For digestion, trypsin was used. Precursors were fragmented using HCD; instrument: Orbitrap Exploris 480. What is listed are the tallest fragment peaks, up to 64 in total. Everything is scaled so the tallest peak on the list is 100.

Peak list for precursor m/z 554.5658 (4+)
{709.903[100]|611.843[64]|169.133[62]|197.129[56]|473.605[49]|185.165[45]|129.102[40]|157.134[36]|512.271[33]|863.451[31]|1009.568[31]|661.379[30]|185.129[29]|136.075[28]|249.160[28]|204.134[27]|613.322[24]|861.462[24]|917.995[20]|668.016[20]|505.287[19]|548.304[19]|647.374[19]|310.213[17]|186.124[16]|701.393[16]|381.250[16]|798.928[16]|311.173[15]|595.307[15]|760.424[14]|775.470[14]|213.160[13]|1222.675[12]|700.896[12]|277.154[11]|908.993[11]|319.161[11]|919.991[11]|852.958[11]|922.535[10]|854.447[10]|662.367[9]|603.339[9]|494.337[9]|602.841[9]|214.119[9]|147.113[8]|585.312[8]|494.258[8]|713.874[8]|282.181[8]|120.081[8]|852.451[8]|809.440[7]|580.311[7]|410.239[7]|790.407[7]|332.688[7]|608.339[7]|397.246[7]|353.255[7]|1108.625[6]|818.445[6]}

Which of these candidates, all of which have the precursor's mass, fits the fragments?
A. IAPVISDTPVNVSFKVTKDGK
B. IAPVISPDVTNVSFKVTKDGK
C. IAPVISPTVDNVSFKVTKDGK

A fits best.

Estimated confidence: 0.99
Matched peaks: imm(F) (120.08) | y1-H2O (129.10) | y1 (147.11) | a2 (157.13) | int PV-CO (169.13) | b2 (185.13) | int VI-CO (185.17) | y2-H2O (186.12) | int PV (197.13) | y2 (204.13) | int VI (213.16) | int VN (214.12) | b3 (282.18) | int PVI (310.21) | int PVN (311.17) | y3 (319.16) | a4 (353.26) | b4 (381.25) | int PVIS (397.25) | int PVNV (410.24) | y13^3 (473.61) | b5 (494.34) | y9^2 (505.29) | int PVISD (512.27) | y5 (548.30) | y11-H2O^2 (602.84) | y11-H2O^2+i (603.34) | y11^2 (611.84) | int PVISDT (613.32) | y6 (647.37) | y12^2 (661.38) | y13-H2O^2 (700.90) | y20^3 (701.39) | y13^2 (709.90) | y14^2 (760.42) | y7 (775.47) | y16-H2O^2 (852.45) | y16-H2O^2+i (852.96) | y16^2 (861.46) | y17-H2O^2 (908.99) | y17^2 (918.00) | y8 (922.54) | y9 (1009.57) | y11 (1222.68)